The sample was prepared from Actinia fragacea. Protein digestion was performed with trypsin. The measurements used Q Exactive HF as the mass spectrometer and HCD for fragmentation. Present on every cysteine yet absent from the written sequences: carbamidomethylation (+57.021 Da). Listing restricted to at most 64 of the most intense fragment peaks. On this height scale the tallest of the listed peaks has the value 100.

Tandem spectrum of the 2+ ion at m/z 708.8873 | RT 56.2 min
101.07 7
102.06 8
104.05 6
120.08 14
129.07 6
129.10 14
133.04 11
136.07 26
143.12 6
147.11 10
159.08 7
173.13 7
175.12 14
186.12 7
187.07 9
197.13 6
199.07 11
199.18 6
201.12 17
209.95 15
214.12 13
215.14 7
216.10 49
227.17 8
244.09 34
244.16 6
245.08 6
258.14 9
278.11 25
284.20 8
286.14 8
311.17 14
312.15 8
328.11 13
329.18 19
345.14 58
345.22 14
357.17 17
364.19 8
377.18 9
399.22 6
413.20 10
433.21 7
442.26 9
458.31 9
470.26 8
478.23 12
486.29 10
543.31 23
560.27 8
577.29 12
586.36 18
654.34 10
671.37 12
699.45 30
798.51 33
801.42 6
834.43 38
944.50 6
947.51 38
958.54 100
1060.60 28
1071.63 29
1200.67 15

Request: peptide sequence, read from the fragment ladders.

The precursor ion at m/z 708.8873 carries charge 2+, so its neutral mass is 1415.760 Da.

For the y series, read from the C-terminus and start from water plus a proton (19.018):
y1 147.11: +128.09 = K
y 486.29: +339.18 = a gap that this step does not resolve
y 543.31: +57.02 = G
y 671.37: +128.06 = Q
y 834.43: +163.06 = Y
y 947.51: +113.08 = L/I
y 1060.60: +113.09 = L/I
The last y ion falls 356.17 short of MH+, which corresponds to a gap that this step does not resolve

With a proton (1.007) as the starting point, the b ladder from the N-terminus reads:
b 187.07: +186.06 = a gap (could be W, or A + D, or E + G, in either order)
b 244.09: +57.02 = G
b 357.17: +113.08 = L/I
b 470.26: +113.09 = L/I

Result: [gap 186.06]GLLLYQG[gap 339.18]K, incomplete where a mass is shown. Read L as L or I.

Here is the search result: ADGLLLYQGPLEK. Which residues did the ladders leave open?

Gap 186.06 -> AD (186.064)
Gap 339.18 -> PLE (339.179)
The peptide's calculated mass is 1415.766 Da.

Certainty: 0.99
Annotated peaks: 101.07 is imm(Q), 102.06 is imm(E), 129.10 is y1-H2O+, 136.07 is imm(Y), 147.11 is y1+, 159.08 is a2+, 187.07 is b2+, 216.10 is a3+, 244.09 is b3+, 258.14 is y2-H2O+, 284.20 is GLL internal, 286.14 is DGL internal, 329.18 is a4+, 357.17 is b4+, 399.22 is DGLL internal, 442.26 is a5+, 470.26 is b5+, 486.29 is y4+, 543.31 is y5+, 654.34 is y6-NH3+, 671.37 is y6+, 834.43 is y7+, 947.51 is y8+, 1060.60 is y9+